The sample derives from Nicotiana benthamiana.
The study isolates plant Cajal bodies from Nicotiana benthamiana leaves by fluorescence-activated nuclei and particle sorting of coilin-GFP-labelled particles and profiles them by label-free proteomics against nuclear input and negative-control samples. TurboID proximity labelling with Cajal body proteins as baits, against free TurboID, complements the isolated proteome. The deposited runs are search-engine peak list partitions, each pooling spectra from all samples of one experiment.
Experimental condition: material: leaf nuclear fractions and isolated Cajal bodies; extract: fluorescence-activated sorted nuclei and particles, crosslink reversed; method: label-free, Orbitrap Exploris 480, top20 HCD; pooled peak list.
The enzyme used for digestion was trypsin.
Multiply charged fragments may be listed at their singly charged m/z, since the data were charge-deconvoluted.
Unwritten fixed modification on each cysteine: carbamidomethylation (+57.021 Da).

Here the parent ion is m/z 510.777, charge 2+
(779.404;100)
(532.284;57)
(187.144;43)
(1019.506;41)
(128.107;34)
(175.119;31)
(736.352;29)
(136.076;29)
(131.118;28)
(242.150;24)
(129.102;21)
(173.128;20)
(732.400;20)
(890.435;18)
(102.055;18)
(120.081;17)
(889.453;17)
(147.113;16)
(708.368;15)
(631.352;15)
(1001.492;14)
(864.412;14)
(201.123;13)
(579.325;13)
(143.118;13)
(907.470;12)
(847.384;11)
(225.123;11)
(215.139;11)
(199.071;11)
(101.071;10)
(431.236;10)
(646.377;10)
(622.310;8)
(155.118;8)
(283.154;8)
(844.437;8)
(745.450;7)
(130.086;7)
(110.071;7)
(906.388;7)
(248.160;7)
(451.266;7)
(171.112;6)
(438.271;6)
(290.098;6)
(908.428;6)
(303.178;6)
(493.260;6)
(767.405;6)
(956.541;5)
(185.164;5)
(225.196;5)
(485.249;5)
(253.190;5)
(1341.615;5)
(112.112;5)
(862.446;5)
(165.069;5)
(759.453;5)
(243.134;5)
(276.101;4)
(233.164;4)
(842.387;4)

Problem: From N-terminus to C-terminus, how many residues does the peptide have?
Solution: A total of 8 residues.

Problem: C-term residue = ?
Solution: Arginine (R).

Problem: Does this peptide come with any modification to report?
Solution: No, nothing to report.

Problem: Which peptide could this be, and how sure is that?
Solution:
1) LQAEQYIR, confident

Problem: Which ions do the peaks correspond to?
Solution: 101.071 -> imm(Q), 102.055 -> imm(E), 136.076 -> imm(Y), 175.119 -> y1, 225.123 -> b2-17, 242.150 -> b2, 451.266 -> y3, 579.325 -> y4, 708.368 -> y5, 779.404 -> y6, 889.453 -> y7-18, 890.435 -> y7-17, 907.470 -> y7

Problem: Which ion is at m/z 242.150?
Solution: The peak at m/z 242.150 is b2: the first 2 residues (LQ), charge 1+.

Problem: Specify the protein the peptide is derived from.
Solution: Uncharacterized protein At2g34460, chloroplastic-like (LOC104211639, A0A1U7UXY7, Nicotiana sylvestris), residues 206 to 213 (other genes whose proteins hold it: 1).

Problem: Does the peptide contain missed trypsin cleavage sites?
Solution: No missed cleavages.